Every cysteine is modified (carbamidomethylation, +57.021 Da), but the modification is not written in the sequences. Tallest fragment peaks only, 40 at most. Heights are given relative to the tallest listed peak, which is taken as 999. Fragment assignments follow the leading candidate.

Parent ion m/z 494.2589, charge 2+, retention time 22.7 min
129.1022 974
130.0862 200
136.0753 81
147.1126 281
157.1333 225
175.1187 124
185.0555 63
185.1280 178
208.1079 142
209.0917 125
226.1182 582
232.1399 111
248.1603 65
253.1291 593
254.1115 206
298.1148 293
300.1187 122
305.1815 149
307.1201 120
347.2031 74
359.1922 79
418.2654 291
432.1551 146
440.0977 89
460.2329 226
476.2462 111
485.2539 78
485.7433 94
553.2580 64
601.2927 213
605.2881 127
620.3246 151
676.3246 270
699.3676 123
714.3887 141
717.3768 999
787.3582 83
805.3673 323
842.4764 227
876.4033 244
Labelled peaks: 129.1022 is y1-H2O; 130.0862 is y1-NH3; 136.0753 is Y immonium; 147.1126 is y1; 248.1603 is y2; 485.2539 is parent-H2O++; 485.7433 is parent-NH3++
Rank 1: KYYGLDTK [fairly confident]
Modified residues: none | Chemical formula: C46H70N10O14 | Monoisotopic mass: 986.5073 Da | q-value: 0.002

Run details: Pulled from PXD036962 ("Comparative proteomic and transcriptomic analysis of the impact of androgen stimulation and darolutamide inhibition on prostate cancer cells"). Derived from Homo sapiens. Conditions of this sample: strain: VCaP; material: prostate cancer cell line. The digest was prepared with trypsin. Acquired on Q Exactive Plus with HCD.